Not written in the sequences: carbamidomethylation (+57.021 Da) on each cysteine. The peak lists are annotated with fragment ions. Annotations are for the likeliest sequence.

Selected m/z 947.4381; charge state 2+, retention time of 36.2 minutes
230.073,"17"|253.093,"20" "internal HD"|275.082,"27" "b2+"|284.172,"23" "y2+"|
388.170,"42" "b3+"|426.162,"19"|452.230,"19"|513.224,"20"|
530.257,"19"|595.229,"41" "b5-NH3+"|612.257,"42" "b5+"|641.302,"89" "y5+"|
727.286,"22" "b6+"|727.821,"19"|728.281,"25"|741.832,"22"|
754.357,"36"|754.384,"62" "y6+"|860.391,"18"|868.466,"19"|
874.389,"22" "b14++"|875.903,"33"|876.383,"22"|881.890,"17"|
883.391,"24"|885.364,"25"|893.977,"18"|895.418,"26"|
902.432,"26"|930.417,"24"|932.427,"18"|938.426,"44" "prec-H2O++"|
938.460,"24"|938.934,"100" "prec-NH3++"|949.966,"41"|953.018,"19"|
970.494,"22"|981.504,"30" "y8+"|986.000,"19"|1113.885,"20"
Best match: NCLSHDWNLINNEHK
P(correct): 0.99
Elemental formula: C80H120N26O26S; Backbone bonds with an ion: 9 of 14; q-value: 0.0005

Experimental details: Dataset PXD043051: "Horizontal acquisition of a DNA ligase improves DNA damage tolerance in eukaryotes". Sample origin: Adineta vaga. The sample: material: whole animal soluble protein extract. Digestion protease: trypsin. Spectra from timsTOF Pro.